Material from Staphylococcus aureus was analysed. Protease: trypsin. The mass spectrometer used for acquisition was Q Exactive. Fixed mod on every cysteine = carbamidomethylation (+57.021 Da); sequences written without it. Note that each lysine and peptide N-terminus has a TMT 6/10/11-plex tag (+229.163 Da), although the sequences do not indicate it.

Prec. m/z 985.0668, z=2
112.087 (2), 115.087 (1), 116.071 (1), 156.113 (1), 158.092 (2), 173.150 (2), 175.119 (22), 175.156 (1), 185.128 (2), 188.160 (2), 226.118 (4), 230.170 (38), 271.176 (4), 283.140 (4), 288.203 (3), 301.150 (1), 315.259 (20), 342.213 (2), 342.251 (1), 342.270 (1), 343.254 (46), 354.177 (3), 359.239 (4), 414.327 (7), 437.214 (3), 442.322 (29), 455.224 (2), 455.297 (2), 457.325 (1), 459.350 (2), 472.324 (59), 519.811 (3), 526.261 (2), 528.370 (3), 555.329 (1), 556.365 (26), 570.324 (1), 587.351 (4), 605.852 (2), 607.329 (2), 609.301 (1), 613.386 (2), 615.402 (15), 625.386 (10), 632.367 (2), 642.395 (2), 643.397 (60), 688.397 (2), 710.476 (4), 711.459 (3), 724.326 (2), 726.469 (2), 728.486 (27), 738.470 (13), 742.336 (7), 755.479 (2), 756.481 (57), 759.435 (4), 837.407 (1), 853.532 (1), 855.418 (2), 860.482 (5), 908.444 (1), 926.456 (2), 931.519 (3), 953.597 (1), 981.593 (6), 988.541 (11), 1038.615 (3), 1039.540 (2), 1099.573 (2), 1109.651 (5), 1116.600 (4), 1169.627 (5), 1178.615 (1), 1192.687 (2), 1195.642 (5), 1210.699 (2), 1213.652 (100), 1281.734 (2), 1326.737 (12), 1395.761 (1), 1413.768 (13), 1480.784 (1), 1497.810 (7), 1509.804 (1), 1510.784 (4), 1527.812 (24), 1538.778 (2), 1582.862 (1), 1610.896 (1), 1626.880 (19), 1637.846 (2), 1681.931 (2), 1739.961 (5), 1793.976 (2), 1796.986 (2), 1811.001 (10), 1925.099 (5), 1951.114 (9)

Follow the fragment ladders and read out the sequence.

Given a precursor m/z of 985.0668 and a charge of 2+, the neutral mass equals 1968.119 Da.

y ions read from the C-terminal end; the starting point is water plus a proton (19.018):
y1 175.119: +156.101 = R
y2 288.203: +113.084 = L/I
y3 359.239: +71.036 = A
y4 472.324: +113.085 = L/I
y5 587.351: +115.027 = D
y6 688.397: +101.046 = T
y7 759.435: +71.038 = A
y8 860.482: +101.047 = T
y9 931.519: +71.037 = A
y10 988.541: +57.022 = G
y11 1116.600: +128.059 = Q
y12 1213.652: +97.052 = P
y13 1326.737: +113.085 = L/I
y14 1413.768: +87.031 = S
y15 1527.812: +114.044 = N
y16 1626.880: +99.068 = V
From: last y ion; to: whole peptide (MH+); difference: 342.25 = L/I with the terminal +229.16

Reading the b ions from the N-terminus, with a proton (1.007) as the start:
b1 343.254: +342.247 = L/I with the terminal +229.16
b2 442.322: +99.068 = V
b3 556.365: +114.043 = N
b4 643.397: +87.032 = S
b5 756.481: +113.084 = L/I
b6 853.532: +97.051 = P
b7 981.593: +128.061 = Q
b8 1038.615: +57.022 = G
b9 1109.651: +71.036 = A
b10 1210.699: +101.048 = T
b11 1281.734: +71.035 = A
b13 1497.810: +216.076 = tentatively D + T, or E + S, order unknown
b14 1610.896: +113.086 = L/I
b15 1681.931: +71.035 = A
MH+ - H2O - last b ion: 269.18 = tentatively L/I + R, order unknown

The matching peptide is LVNSLPQGATATDLALR; 1968.121 Da is its calculated mass. The steps do not tell L from I, so the letters chosen there are not shown by the ladders.

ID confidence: confident, 99%
Peak annotations:
175.119 → y1
288.203 → y2
359.239 → y3
472.324 → y4
587.351 → y5
688.397 → y6
759.435 → y7
860.482 → y8
931.519 → y9
988.541 → y10
1116.600 → y11
1213.652 → y12
607.329 → y12++
1326.737 → y13
1413.768 → y14
1527.812 → y15
1626.880 → y16
343.254 → b1
442.322 → b2
556.365 → b3
643.397 → b4
756.481 → b5
853.532 → b6
981.593 → b7
1038.615 → b8
1109.651 → b9
1210.699 → b10
1281.734 → b11
1497.810 → b13
1610.896 → b14
1681.931 → b15
158.092 → y1-NH3
271.176 → y2-NH3
342.213 → y3-NH3
455.297 → y4-NH3
570.324 → y5-NH3
1099.573 → y11-NH3
1195.642 → y12-H2O
1395.761 → y14-H2O
1509.804 → y15-H2O
1510.784 → y15-NH3
625.386 → b4-H2O
738.470 → b5-H2O
1192.687 → b10-H2O
1480.784 → b13-NH3
315.259 → a1
414.327 → a2
528.370 → a3
615.402 → a4
728.486 → a5
953.597 → a7
185.128 → LA internal
226.118 → PQ internal
283.140 → PQG internal
301.150 → VNS internal
354.177 → PQGA internal
455.224 → PQGAT internal
526.261 → PQGATA internal
112.087 → immonium R-NH3
230.170 → tag ion